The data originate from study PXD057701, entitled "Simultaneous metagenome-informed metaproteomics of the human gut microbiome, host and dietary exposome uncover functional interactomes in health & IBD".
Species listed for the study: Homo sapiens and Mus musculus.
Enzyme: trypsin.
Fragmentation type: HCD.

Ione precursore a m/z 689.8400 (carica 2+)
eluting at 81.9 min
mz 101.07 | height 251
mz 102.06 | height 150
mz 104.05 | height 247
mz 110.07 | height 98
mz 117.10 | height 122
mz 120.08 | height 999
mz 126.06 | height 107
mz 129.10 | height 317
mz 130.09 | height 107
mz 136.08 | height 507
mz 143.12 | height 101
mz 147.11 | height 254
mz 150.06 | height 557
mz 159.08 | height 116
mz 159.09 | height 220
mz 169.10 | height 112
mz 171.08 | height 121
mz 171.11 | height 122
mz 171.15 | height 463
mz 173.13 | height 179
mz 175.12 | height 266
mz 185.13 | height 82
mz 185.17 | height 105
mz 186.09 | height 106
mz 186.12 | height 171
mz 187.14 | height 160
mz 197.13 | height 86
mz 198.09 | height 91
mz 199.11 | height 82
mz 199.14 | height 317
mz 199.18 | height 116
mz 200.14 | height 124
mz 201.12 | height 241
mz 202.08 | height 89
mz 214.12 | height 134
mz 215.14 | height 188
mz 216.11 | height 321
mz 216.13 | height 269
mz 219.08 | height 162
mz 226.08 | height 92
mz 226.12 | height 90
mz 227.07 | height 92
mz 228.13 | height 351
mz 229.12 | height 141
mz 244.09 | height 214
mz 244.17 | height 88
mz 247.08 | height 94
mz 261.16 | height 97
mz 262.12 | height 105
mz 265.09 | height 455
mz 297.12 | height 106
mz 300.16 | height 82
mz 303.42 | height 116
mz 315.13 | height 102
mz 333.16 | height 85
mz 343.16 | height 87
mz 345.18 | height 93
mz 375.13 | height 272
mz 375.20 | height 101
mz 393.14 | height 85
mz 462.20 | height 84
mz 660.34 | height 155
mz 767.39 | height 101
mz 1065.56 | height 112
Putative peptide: VVEANFLNVQDM
Est. probability: 0.80
Next best: anything else (confidence 0.20)
Fragment matches:
mz 101.07 | height 251 | ann immonium Q
mz 102.06 | height 150 | ann immonium E
mz 104.05 | height 247 | ann immonium M
mz 110.07 | height 98 | ann unknown
mz 117.10 | height 122 | ann unknown
mz 120.08 | height 999 | ann immonium F
mz 126.06 | height 107 | ann unknown
mz 129.10 | height 317 | ann unknown
mz 130.09 | height 107 | ann unknown
mz 136.08 | height 507 | ann unknown
mz 143.12 | height 101 | ann unknown
mz 147.11 | height 254 | ann unknown
mz 150.06 | height 557 | ann y1
mz 159.08 | height 116 | ann unknown
mz 159.09 | height 220 | ann unknown
mz 169.10 | height 112 | ann unknown
mz 171.08 | height 121 | ann unknown
mz 171.11 | height 122 | ann unknown
mz 171.15 | height 463 | ann a2
mz 173.13 | height 179 | ann unknown
mz 175.12 | height 266 | ann unknown
mz 185.13 | height 82 | ann unknown
mz 185.17 | height 105 | ann unknown
mz 186.09 | height 106 | ann unknown
mz 186.12 | height 171 | ann unknown
mz 187.14 | height 160 | ann unknown
mz 197.13 | height 86 | ann unknown
mz 198.09 | height 91 | ann unknown
mz 199.11 | height 82 | ann unknown
mz 199.14 | height 317 | ann b2
mz 199.18 | height 116 | ann unknown
mz 200.14 | height 124 | ann unknown
mz 201.12 | height 241 | ann unknown
mz 202.08 | height 89 | ann unknown
mz 214.12 | height 134 | ann unknown
mz 215.14 | height 188 | ann unknown
mz 216.11 | height 321 | ann unknown
mz 216.13 | height 269 | ann unknown
mz 219.08 | height 162 | ann unknown
mz 226.08 | height 92 | ann unknown
mz 226.12 | height 90 | ann unknown
mz 227.07 | height 92 | ann unknown
mz 228.13 | height 351 | ann unknown
mz 229.12 | height 141 | ann unknown
mz 244.09 | height 214 | ann unknown
mz 244.17 | height 88 | ann unknown
mz 247.08 | height 94 | ann y2-H2O
mz 261.16 | height 97 | ann unknown
mz 262.12 | height 105 | ann unknown
mz 265.09 | height 455 | ann y2
mz 297.12 | height 106 | ann EAN-H2O internal
mz 300.16 | height 82 | ann VEA internal
mz 303.42 | height 116 | ann unknown
mz 315.13 | height 102 | ann EAN internal
mz 333.16 | height 85 | ann ANF internal
mz 343.16 | height 87 | ann VQD internal
mz 345.18 | height 93 | ann unknown
mz 375.13 | height 272 | ann y3-H2O
mz 375.20 | height 101 | ann NFL internal
mz 393.14 | height 85 | ann y3
mz 462.20 | height 84 | ann EANF internal
mz 660.34 | height 155 | ann b6
mz 767.39 | height 101 | ann unknown
mz 1065.56 | height 112 | ann unknown